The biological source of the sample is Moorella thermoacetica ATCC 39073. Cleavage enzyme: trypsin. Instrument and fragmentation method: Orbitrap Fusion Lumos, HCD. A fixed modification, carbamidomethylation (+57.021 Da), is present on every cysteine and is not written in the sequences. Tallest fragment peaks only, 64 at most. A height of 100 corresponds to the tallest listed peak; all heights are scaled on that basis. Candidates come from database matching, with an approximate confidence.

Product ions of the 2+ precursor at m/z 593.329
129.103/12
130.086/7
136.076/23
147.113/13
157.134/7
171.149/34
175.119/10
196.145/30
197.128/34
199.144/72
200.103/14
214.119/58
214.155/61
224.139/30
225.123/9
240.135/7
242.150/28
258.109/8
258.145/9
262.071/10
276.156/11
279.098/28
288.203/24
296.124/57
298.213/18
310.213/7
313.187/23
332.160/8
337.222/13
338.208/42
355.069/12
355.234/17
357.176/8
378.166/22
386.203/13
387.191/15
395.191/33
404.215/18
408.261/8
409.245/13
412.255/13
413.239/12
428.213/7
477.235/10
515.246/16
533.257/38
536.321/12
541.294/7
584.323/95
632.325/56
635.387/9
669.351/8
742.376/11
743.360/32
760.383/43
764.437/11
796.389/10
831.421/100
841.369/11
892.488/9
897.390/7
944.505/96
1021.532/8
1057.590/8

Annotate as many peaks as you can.
y1 147.113; y2 276.156; y3 404.215; y4 533.257; y5 632.325; y6 760.383; y7 831.421; y8 944.505; y9 1057.590; b2 242.150; b3 355.234; y1-H2O 129.103; y1-NH3 130.086; y2-H2O 258.145; y3-H2O 386.203; y3-NH3 387.191; y4-H2O 515.246; y6-H2O 742.376; y6-NH3 743.360; b2-H2O 224.139; b2-NH3 225.123; b3-H2O 337.222; b3-NH3 338.208; b4-H2O 408.261; b4-NH3 409.245; b5-H2O 536.321; b6-H2O 635.387; b7-H2O 764.437; b8-H2O 892.488; b9-H2O 1021.532; a2 214.155; p-H2O(2+) 584.323; internal-AQ 200.103; internal-EQ 258.109; internal-LLA 298.213; internal-LAQ 313.187; internal-QVE 357.176; internal-LAQV 412.255; internal-AQVE 428.213

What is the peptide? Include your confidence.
{"QLLAQVEQEK": "high"}